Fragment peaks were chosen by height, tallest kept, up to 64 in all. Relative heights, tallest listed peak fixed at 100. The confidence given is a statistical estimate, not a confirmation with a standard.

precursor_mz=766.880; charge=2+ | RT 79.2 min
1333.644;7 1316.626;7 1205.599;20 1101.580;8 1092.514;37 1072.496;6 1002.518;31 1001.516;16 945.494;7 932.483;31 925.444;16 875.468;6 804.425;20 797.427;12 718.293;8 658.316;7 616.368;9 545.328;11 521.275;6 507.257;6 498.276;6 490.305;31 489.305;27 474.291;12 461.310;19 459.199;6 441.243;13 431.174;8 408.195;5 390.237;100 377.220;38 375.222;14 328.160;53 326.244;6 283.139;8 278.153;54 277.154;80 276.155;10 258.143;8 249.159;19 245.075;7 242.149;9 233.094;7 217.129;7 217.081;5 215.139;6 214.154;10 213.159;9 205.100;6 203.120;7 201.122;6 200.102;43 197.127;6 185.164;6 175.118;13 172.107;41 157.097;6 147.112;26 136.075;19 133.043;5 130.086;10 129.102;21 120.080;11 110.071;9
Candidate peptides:
1) (+57.02)-AAQLC(+57.02)GAGMAAVVEK, probability 70%
2) other, probability 30%
Observed mass: 1531.745 Da
Matched peaks: 147.112 is y1; 276.155 is y2; 375.222 is y3; 474.291 is y4; 545.328 is y5; 616.368 is y6; 804.425 is y8; 875.468 is y9; 932.483 is y10; 1092.514 is y11; 1205.599 is y12; 1333.644 is y13; 200.102 is b2; 328.160 is b3; 441.243 is b4; 129.102 is y1-H2O; 130.086 is y1-NH3; 258.143 is y2-H2O; 1316.626 is y13-NH3; 172.107 is a2; 242.149 is AAV internal; 459.199 is QLC(+57.02)G internal; 133.043 is immonium C(cam)

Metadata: The sample under study is from Mus musculus. Digest: trypsin. The instrument in this experiment was Q Exactive Plus; ions were fragmented by HCD.